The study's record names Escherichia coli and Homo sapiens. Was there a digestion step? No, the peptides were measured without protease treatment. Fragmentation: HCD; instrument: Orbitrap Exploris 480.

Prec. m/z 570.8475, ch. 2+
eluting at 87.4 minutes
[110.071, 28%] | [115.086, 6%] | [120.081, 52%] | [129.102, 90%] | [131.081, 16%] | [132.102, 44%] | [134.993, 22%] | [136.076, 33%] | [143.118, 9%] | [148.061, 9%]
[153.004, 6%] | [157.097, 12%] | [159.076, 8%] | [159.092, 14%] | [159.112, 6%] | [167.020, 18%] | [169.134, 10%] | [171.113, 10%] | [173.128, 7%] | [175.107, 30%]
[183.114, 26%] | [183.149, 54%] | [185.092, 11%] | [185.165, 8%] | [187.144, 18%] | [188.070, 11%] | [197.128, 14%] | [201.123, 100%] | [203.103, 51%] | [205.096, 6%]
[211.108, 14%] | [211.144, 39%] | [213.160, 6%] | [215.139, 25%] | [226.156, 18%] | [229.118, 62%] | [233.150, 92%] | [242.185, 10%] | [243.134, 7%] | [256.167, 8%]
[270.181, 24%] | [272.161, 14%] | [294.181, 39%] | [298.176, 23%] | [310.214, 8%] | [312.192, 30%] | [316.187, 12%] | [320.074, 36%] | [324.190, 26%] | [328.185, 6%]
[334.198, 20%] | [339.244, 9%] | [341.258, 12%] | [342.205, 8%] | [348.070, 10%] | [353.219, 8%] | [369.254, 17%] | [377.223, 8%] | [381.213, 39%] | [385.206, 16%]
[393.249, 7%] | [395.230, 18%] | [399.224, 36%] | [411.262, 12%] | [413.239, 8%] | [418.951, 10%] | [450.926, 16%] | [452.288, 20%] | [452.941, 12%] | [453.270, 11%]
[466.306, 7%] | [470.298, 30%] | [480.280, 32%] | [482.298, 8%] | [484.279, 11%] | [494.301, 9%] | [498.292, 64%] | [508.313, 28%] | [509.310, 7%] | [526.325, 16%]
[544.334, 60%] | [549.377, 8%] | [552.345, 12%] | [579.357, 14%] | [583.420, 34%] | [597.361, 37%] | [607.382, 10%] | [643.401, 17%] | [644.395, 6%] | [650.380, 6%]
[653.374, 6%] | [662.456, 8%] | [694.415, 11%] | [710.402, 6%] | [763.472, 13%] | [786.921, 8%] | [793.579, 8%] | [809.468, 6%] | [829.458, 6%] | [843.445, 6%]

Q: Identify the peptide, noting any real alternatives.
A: EVLGVVPITTL
Confidence in the match: near certain, 99%

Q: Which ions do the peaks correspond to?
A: 132.102: y1 | 201.123: a2 | 211.108: b2-H2O | 215.139: y2-H2O | 229.118: b2 | 233.150: y2 | 256.167: internal GVV | 270.181: internal VLG | 294.181: internal PIT-H2O | 310.214: internal VPI | 312.192: internal PIT | 316.187: y3-H2O | 324.190: b3-H2O | 334.198: y3 | 342.205: b3 | 353.219: internal GVVP | 381.213: b4-H2O | 399.224: b4 | 411.262: internal VPIT | 413.239: internal PITT | 470.298: a5 | 480.280: b5-H2O | 498.292: b5 | 526.325: y5-H2O | 544.334: y5 | 597.361: b6 | 643.401: y6 | 694.415: b7

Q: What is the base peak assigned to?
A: It is a2 at m/z 201.123: the first 2 residues (EV), charge 1+, minus CO.